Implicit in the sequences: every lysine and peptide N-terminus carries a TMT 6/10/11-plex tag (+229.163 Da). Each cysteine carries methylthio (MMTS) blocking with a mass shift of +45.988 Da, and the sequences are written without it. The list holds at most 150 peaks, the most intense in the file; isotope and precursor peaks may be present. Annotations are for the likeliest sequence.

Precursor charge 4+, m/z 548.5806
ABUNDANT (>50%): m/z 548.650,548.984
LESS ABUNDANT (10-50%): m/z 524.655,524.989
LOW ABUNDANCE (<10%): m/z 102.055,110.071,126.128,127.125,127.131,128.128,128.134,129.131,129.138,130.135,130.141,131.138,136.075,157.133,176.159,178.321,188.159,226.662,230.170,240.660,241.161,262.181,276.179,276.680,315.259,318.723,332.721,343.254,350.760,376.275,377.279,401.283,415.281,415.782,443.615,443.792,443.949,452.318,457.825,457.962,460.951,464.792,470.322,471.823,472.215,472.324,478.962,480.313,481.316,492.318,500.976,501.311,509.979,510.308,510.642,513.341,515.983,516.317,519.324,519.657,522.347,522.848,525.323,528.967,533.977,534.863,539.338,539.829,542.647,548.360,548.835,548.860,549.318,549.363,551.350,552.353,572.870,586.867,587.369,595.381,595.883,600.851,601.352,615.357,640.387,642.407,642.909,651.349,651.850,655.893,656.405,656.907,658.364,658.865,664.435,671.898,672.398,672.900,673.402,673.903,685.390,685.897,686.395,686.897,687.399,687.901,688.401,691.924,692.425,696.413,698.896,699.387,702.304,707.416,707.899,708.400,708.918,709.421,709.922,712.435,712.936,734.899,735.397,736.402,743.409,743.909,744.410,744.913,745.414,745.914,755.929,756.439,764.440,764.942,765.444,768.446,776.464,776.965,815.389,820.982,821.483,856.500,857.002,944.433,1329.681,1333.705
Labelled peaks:
376.275 → y(1)
539.338 → y(2)
640.387 → y(3)
768.446 → y(4)
600.851 → y(7)++
658.364 → y(8)++
707.899 → y(9)++
764.440 → y(10)++
820.982 → y(11)++
856.500 → y(12)++
343.254 → b(1)
480.313 → b(2)
240.660 → b(2)++
551.350 → b(3)
276.179 → b(3)++
664.435 → b(4)
332.721 → b(4)++
655.893 → b(9)++
712.435 → b(10)++
776.464 → b(11)++
698.896 → y(9)-H2O++
699.387 → y(9)-NH3++
755.929 → y(10)-NH3++
315.259 → a(1)
452.318 → a(2)
110.071 → immonium H
136.075 → immonium Y
230.170 → intact tag
126.128 → tag reporter
127.125 → tag reporter
127.131 → tag reporter
128.128 → tag reporter
128.134 → tag reporter
129.131 → tag reporter
129.138 → tag reporter
130.135 → tag reporter
130.141 → tag reporter
131.138 → tag reporter
241.161 → b(2)++ isotope
276.680 → b(3)++ isotope
377.279 → y(1) isotope
481.316 → b(2) isotope
552.353 → b(3) isotope
601.352 → y(7)++ isotope
658.865 → y(8)++ isotope
708.400 → y(9)++ isotope
712.936 → b(10)++ isotope
764.942 → y(10)++ isotope
765.444 → y(10)++ 2nd isotope
776.965 → b(11)++ isotope
821.483 → y(11)++ isotope
857.002 → y(12)++ isotope
Candidate sequences:
- IHALLVDRYLQTYK | 0.99
PTMs: only the fixed ones
Bond coverage: 12 of 13
From protein: Sarcalumenin (Srl, Q7TQ48)

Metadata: Organism: Mus musculus. The study asks how the natural compound Corylin delays aging in mice, using proteome, phosphoproteome and lysine acetylome profiling of quadriceps, kidney and liver from male and female mice. Young, aged, and aged Corylin-treated mice are compared, with samples multiplexed by TMT 10-plex labeling alongside a pooled reference channel. These runs are the phosphoproteome part. Conditions of this sample: strain: C57BL/6J; material: quadriceps muscle; extract: TiO2 phosphopeptide enrichment (acetyl-lysine flow-through); sex: female; mixed groups: young, aged, aged + Corylin, pooled reference. Enzyme: trypsin. The spectra were recorded on Orbitrap Fusion Lumos.